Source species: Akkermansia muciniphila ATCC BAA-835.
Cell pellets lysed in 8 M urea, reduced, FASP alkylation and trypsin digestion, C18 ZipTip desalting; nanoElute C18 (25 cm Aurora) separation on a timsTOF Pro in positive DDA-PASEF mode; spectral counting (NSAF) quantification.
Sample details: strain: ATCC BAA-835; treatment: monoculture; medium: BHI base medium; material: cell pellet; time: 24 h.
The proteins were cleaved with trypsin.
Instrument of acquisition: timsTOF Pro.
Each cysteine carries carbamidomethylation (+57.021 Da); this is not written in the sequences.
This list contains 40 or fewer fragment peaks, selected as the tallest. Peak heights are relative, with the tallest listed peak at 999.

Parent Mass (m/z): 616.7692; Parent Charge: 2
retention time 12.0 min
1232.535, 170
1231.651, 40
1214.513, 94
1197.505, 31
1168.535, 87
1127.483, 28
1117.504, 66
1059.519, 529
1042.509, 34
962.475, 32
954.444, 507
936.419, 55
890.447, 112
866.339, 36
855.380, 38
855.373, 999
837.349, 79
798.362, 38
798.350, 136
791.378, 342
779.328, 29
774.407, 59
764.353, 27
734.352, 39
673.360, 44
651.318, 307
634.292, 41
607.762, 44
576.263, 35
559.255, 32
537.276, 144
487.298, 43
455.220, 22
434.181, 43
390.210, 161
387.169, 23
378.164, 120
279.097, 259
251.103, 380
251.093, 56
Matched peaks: 251.103 [a2], 279.097 [b2], 378.164 [b3], 390.210 [y3], 537.276 [y4], 559.255 [y9++], 607.762 [prec-H2O++], 634.292 [y5-NH3], 651.318 [y5], 734.352 [y6-CH4SO], 779.328 [b7-CH4SO], 791.378 [y7-CH4SO], 798.362 [y6], 855.380 [y7], 890.447 [y8-CH4SO], 954.444 [y8], 1117.504 [y9], 1232.535 [prec]
ID: DYVGM[Oxidation]NFTNR (confident)
Chemical formula: C52H77N15O18S; Bonds covered: 7 of 9; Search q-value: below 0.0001; Protein: Uncharacterized protein (Amuc_1412, B2UKW2); Residues: 193-202; Precursor neutral mass: 1231.524 Da; Order taken from the database: T8-R10
Probably co-isolated: TAPGMTADGIAAR, 2+, precursor 616.31. Ions: 487.298 [y5], 673.360 [y7], 774.407 [y8], 962.475 [y10], 1059.519 [y11]